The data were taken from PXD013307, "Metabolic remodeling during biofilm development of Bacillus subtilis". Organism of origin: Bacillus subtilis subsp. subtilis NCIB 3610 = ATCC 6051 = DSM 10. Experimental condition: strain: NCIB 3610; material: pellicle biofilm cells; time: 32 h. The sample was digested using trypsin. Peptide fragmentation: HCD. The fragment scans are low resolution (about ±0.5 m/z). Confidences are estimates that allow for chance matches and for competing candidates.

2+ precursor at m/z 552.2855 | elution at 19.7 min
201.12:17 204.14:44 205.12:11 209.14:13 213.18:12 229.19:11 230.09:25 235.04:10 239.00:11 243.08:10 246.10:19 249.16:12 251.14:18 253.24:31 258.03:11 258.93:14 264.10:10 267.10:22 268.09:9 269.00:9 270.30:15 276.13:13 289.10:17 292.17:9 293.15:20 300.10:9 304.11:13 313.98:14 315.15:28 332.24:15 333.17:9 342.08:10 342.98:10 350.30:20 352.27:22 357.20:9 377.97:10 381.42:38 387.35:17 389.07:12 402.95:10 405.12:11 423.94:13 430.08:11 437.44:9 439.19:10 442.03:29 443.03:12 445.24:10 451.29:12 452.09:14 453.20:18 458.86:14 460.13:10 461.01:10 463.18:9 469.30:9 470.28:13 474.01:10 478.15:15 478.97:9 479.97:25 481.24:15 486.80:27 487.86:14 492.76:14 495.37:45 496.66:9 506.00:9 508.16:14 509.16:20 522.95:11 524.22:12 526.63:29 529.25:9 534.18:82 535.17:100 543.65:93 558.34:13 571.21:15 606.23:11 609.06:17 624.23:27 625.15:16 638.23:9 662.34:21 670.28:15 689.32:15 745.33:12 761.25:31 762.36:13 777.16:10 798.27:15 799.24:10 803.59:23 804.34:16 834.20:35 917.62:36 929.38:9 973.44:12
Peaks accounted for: 662.34 is y5; 777.16 is y6; 834.20 is y7; 442.03 is b4; 571.21 is b5; 670.28 is b6; 798.27 is b7; 929.38 is b8; 443.03 is b4 isotope
Putative peptide: LRGDEVQMR
Est. probability: 99%
Molecular formula: C44H78N16O15S; Calculated monoisotopic mass: 1102.5553 Da; Cleavages seen: 7 of 8; From protein: Probable licABCH operon regulator (licR, P46321); Protein's organism: Bacillus subtilis